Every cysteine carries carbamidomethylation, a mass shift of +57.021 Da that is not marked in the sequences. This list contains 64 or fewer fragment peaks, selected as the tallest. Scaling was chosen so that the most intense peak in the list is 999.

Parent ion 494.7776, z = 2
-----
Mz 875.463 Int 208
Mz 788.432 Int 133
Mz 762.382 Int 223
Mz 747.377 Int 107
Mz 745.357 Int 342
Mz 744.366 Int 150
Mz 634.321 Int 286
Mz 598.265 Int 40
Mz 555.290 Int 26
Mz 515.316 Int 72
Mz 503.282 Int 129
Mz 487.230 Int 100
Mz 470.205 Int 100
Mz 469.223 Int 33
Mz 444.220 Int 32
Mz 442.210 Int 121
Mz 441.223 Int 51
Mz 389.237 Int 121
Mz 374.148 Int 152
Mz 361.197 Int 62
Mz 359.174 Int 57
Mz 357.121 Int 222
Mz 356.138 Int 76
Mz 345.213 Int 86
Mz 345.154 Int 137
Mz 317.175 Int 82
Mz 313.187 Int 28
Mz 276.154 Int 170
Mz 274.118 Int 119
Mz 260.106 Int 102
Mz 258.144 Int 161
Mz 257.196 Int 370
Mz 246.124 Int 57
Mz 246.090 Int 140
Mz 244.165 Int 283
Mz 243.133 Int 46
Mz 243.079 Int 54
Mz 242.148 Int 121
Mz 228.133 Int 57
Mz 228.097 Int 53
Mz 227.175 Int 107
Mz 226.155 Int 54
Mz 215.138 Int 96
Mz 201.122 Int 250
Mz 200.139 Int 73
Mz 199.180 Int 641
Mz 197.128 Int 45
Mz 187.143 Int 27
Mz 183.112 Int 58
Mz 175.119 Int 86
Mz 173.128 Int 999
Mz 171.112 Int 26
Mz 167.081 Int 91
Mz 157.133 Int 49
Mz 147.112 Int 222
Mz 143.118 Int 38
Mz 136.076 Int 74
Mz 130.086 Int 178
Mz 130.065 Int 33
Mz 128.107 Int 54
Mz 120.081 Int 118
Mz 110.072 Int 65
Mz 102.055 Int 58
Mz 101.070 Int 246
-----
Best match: ILQMNIEK (very strong)
Modified residues: none; Precursor mass error: -1.7 ppm; Intensity explained: 41%; Bonds covered: 7 of 7; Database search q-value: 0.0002; Source protein: Chaperone protein ClpB (clpB, A0AA87TF51); Measured neutral mass: 987.541 Da; Order taken from the database: none
Annotated peaks:
mz,ion
101.07,imm. Q
102.06,imm. E
130.09,y1-NH3+
147.11,y1+
199.18,a2+
227.18,b2+
258.14,y2-H2O+
276.15,y2+
359.17,int(MNI)
374.15,int(QMN)
389.24,y3+
487.23,int(LQMN)
503.28,y4+
634.32,y5+
744.37,y6-H2O+
745.36,y6-NH3+
762.38,y6+
875.46,y7+

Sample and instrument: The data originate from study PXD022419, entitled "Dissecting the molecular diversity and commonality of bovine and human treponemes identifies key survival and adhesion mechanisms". Conditions of this sample: material: cell pellet. Protease for the digest: trypsin. Instrument: Q Exactive.